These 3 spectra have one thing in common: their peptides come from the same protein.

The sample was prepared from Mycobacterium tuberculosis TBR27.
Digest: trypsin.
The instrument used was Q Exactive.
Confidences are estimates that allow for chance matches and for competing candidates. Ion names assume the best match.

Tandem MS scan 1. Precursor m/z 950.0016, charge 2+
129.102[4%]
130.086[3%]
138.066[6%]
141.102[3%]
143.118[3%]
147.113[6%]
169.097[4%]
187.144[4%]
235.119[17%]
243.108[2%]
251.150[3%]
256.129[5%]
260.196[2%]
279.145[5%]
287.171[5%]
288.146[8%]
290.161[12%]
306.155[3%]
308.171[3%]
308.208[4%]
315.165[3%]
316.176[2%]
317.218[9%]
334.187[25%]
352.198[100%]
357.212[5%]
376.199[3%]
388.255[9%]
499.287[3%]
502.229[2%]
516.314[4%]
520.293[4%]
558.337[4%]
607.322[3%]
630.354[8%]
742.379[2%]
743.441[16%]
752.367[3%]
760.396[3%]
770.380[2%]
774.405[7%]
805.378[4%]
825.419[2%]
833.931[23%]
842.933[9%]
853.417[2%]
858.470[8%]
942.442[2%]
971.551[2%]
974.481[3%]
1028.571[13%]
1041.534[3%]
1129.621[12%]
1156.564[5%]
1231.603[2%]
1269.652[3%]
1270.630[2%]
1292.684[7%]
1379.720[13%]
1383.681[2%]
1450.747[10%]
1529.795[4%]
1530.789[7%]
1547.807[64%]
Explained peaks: 147.11 y1, 260.20 y2, 317.22 y3, 388.26 y4, 516.31 y5, 630.35 y6, 743.44 y7, 858.47 y8, 971.55 y9, 1028.57 y10, 1129.62 y11, 1292.68 y12, 1379.72 y13, 1450.75 y14, 1547.81 y15, 774.41 y15²⁺, 842.93 y16²⁺, 352.20 b3, 520.29 b5, 607.32 b6, 770.38 b7, 1041.53 b10, 1156.56 b11, 1269.65 b12, 1383.68 b13, 129.10 y1-H2O, 130.09 y1-NH3, 499.29 y5-NH3, 1529.80 y15-H2O, 1530.79 y15-NH3, 833.93 y16-H2O²⁺, 334.19 b3-H2O, 752.37 b7-H2O, 853.42 b8-H2O, 187.14 a2, 742.38 a7, 141.10 internal-PA-CO, 169.10 internal-PA, 235.12 internal-HP, 243.11 internal-NQ, 251.15 internal-LH, 256.13 internal-PAS, 306.16 internal-HPA
Best hit: TLHPASYTGLDLNQAGIK (prob. 99%)

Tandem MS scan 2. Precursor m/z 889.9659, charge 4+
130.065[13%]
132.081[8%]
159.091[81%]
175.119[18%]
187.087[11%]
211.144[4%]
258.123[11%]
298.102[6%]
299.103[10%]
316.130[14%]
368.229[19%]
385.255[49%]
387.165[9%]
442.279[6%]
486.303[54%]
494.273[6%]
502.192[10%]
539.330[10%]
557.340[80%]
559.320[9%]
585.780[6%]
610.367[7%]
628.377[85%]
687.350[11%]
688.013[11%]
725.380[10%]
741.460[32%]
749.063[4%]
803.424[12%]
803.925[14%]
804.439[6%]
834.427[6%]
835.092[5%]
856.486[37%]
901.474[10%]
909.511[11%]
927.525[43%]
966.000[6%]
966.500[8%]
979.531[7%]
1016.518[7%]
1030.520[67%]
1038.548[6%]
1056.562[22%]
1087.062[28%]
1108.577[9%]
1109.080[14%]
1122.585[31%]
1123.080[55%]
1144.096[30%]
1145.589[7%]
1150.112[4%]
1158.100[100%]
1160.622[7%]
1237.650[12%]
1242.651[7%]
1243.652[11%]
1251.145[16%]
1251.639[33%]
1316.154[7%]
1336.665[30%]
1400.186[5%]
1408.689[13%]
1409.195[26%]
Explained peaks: 175.12 y1, 385.26 y3, 486.30 y4, 557.34 y5, 628.38 y6, 741.46 y7, 856.49 y8, 927.53 y9, 1056.56 y10, 1242.65 y11, 494.27 b9²⁺, 1336.67 b12, 725.38 b13²⁺, 803.42 b14²⁺, 966.00 b17²⁺, 1030.52 b18²⁺, 687.35 b18³⁺, 1087.06 b19²⁺, 1122.59 b20²⁺, 1158.10 b21²⁺, 1251.15 b22²⁺, 834.43 b22³⁺, 1408.69 b25²⁺, 368.23 y3-NH3, 539.33 y5-H2O, 610.37 y6-H2O, 909.51 y9-H2O, 1038.55 y10-H2O, 1400.19 b25-NH3²⁺, 211.14 internal-PL, 258.12 internal-AW, 316.13 internal-WE, 387.17 internal-AWE, 502.19 internal-WEAD, 159.09 W immonium, 803.93 b14²⁺+i, 804.44 b14²⁺+2i, 966.50 b17²⁺+i, 1123.08 b20²⁺+i, 1243.65 y11+i, 1251.64 b22²⁺+i, 1409.20 b25²⁺+i
Best hit: VLRPGGYFPYADLRPNNEIAAWEADLAATPLR (prob. 99%)

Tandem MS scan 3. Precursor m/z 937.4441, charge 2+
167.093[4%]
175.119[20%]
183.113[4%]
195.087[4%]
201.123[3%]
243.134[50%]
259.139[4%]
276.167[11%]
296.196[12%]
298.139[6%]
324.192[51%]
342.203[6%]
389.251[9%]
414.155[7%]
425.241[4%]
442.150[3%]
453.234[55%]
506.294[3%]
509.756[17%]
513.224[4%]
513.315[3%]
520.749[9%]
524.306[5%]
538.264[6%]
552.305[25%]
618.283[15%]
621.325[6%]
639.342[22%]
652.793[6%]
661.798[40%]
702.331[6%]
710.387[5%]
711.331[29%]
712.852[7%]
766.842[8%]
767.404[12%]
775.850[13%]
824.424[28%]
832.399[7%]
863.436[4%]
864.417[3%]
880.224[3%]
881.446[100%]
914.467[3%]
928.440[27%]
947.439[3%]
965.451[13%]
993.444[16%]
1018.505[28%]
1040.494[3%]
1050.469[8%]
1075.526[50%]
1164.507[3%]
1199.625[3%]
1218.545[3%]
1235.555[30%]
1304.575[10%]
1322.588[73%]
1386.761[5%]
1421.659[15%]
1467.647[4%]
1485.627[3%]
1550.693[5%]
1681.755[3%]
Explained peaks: 175.12 y1, 276.17 y2, 389.25 y3, 710.39 y6, 767.40 y7, 824.42 y8, 881.45 y9, 1018.51 y10, 509.76 y10²⁺, 1075.53 y11, 538.26 y11²⁺, 1421.66 y14, 711.33 y14²⁺, 1550.69 y15, 775.85 y15²⁺, 832.40 y16²⁺, 324.19 b3, 453.23 b4, 552.31 b5, 639.34 b6, 993.44 b9, 1050.47 b10, 1164.51 b12, 1235.56 b13, 618.28 b13²⁺, 1322.59 b14, 661.80 b14²⁺, 1485.63 b15, 259.14 y2-NH3, 863.44 y9-H2O, 864.42 y9-NH3, 702.33 y14-H2O²⁺, 766.84 y15-H2O²⁺, 621.33 b6-H2O, 1304.58 b14-H2O, 652.79 b14-H2O²⁺, 1467.65 b15-H2O, 1681.76 b17-H2O, 183.11 a2, 296.20 a3, 425.24 a4, 524.31 a5, 965.45 a9, 928.44 precursor-H2O²⁺, 167.09 internal-GH-CO, 195.09 internal-GH, 243.13 internal-LE, 342.20 internal-VLE, 442.15 internal-SC(+57.02)GH
Best hit: (-17.03)-QVLEVSC(+57.02)GHGGGASYLTR (prob. 99%)

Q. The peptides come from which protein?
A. Phthiotriol/phenolphthiotriol dimycocerosates methyltransferase (Rv2952, P9WIN3).

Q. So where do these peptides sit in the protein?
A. QVLEVSCGHGGGASYLTR (83-100), TLHPASYTGLDLNQAGIK (101-118), VLRPGGYFPYADLRPNNEIAAWEADLAATPLR (171-202).

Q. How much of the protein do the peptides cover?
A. They cover 68 of 270 residues (25%).